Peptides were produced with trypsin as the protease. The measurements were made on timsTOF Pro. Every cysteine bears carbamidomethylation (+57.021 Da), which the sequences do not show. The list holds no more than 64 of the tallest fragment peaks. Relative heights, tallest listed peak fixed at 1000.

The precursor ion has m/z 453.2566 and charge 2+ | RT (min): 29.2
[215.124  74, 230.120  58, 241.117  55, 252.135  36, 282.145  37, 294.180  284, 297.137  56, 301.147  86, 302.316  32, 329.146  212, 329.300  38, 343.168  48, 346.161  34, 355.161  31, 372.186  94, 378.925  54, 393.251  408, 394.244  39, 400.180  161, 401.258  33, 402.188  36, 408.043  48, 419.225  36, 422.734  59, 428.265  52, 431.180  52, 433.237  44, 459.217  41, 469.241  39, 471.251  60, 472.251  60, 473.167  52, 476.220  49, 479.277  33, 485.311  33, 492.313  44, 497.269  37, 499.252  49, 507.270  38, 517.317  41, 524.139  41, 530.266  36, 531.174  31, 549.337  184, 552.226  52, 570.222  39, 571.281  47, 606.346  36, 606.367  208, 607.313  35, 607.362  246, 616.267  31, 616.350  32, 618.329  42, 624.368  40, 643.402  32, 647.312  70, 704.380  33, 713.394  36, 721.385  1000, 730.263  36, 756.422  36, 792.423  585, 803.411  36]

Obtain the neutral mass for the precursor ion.
Mass (neutral) 904.499 Da, computed as (m/z − 1.00728) × 2.

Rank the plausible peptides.
LADGGVVFK (very high, 99%)

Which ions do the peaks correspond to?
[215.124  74 unknown, 230.120  58 unknown, 241.117  55 unknown, 252.135  36 unknown, 282.145  37 b3-H2O, 294.180  284 y2, 297.137  56 unknown, 301.147  86 unknown, 302.316  32 unknown, 329.146  212 DGGV internal, 329.300  38 unknown, 343.168  48 unknown, 346.161  34 unknown, 355.161  31 unknown, 372.186  94 unknown, 378.925  54 unknown, 393.251  408 y3, 394.244  39 unknown, 400.180  161 unknown, 401.258  33 unknown, 402.188  36 unknown, 408.043  48 unknown, 419.225  36 unknown, 422.734  59 unknown, 428.265  52 unknown, 431.180  52 unknown, 433.237  44 unknown, 459.217  41 unknown, 469.241  39 unknown, 471.251  60 unknown, 472.251  60 unknown, 473.167  52 unknown, 476.220  49 unknown, 479.277  33 unknown, 485.311  33 unknown, 492.313  44 y4, 497.269  37 unknown, 499.252  49 unknown, 507.270  38 unknown, 517.317  41 unknown, 524.139  41 unknown, 530.266  36 unknown, 531.174  31 unknown, 549.337  184 y5, 552.226  52 unknown, 570.222  39 unknown, 571.281  47 unknown, 606.346  36 unknown, 606.367  208 unknown, 607.313  35 unknown, 607.362  246 unknown, 616.267  31 unknown, 616.350  32 unknown, 618.329  42 unknown, 624.368  40 unknown, 643.402  32 unknown, 647.312  70 unknown, 704.380  33 unknown, 713.394  36 unknown, 721.385  1000 y7, 730.263  36 unknown, 756.422  36 unknown, 792.423  585 y8, 803.411  36 unknown]